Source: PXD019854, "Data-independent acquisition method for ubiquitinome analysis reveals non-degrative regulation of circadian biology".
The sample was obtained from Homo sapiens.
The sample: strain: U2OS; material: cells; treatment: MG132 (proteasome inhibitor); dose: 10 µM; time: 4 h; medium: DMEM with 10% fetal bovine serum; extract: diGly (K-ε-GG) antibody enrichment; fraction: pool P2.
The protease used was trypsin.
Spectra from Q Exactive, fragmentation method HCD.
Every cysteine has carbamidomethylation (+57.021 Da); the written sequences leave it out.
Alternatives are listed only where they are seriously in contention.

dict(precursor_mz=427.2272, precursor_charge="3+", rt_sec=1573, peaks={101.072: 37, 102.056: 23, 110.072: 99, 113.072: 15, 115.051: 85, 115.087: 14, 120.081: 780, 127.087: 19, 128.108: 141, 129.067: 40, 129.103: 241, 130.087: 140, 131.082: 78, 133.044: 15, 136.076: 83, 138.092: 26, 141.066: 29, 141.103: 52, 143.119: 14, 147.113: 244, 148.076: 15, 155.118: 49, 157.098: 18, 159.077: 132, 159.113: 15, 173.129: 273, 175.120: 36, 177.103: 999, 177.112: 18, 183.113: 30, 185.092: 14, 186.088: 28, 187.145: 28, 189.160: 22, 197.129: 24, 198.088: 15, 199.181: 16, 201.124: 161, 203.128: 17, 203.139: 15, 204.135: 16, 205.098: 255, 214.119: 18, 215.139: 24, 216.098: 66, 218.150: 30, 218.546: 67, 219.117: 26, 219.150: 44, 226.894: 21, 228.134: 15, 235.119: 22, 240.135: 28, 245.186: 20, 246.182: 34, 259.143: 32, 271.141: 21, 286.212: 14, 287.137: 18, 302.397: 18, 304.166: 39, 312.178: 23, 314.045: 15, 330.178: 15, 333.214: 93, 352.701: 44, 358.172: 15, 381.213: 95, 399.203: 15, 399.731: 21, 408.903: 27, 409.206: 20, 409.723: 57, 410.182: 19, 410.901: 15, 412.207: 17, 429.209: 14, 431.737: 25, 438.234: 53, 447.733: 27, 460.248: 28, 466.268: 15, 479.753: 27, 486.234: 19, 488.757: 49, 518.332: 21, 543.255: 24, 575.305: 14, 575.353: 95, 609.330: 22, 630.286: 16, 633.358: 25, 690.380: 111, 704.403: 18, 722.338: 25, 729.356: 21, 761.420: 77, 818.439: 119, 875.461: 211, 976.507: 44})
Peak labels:
y1+ +K: 147.113
y2+ +V: 246.182
y3+ +S: 333.214
y4+ +K[GG]: 575.353
y5+ +D: 690.380
y6+ +A: 761.420
y6++: 381.213
y7+ +G: 818.439
y7++: 409.723
y8+ +G: 875.461
y8++: 438.234
y9+ +T: 976.507
y9++: 488.757
b2+ +GF: 205.098
b3+ +V: 304.166
y1-H2O+: 129.103
y1-NH3+: 130.087
y9-H2O++: 479.753
a2+: 177.103
GA-CO internal: 101.072
GG internal: 115.051
GA internal: 129.067
TG-CO internal: 131.082
TG-H2O internal: 141.066
TG internal: 159.077
VT-CO internal: 173.129
VT-H2O internal: 183.113
GGA internal: 186.088
TGG-H2O internal: 198.088
VT internal: 201.124
TGG internal: 216.098
TGGA internal: 287.137
K[GG]S internal: 330.178
DK[GG] internal: 358.172
ADK[GG] internal: 429.209
GADK[GG] internal: 486.234
imm. F: 120.081
Top hit: GFVTGGADK[GG]SVK
Confidence: 99%
PTMs: a diglycine remnant of ubiquitin on K9; Calculated monoisotopic mass: 1278.6568 Da; Precursor error: +2.3 ppm; Observed mass: 1278.660 Da